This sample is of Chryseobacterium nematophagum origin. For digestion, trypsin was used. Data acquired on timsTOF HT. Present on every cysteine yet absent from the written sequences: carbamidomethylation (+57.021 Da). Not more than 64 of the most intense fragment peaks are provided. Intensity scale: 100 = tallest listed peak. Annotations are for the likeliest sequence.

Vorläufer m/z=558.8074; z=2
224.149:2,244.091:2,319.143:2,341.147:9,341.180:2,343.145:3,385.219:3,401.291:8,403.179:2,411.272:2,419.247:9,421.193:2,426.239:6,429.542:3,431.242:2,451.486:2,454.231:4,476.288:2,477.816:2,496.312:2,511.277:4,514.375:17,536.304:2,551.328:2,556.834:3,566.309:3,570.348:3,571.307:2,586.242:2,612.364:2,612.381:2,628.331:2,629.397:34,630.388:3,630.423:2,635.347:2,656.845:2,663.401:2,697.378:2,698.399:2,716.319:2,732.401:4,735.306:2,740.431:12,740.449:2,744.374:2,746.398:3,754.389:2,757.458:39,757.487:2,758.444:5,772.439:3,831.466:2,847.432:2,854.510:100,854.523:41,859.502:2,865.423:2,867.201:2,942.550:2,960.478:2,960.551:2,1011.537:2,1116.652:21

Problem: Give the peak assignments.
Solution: y3 +LIR (401.291), y4 +I (514.375), y5 +D (629.397), y6 +Q (757.458), y7 +P (854.510), b6 (716.319), y5-NH3 (612.364), y6-NH3 (740.431), y7-NH3++ (419.247), int. QD (244.091), int. PQD (341.147), int. PQDI (454.231)

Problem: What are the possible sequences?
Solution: DFPQDILIR
ID confidence: near certain

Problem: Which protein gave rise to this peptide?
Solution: Hydroxymethylbilane synthase (D1631_02525, A0A3M7TDD4), residues 98 to 106 (shared; other genes: 1).

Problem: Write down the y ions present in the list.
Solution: y3, y4, y5, y6 and y7.

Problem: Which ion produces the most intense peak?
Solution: The ion y7 accounts for m/z 854.510: the last 7 residues (PQDILIR), charge 1+.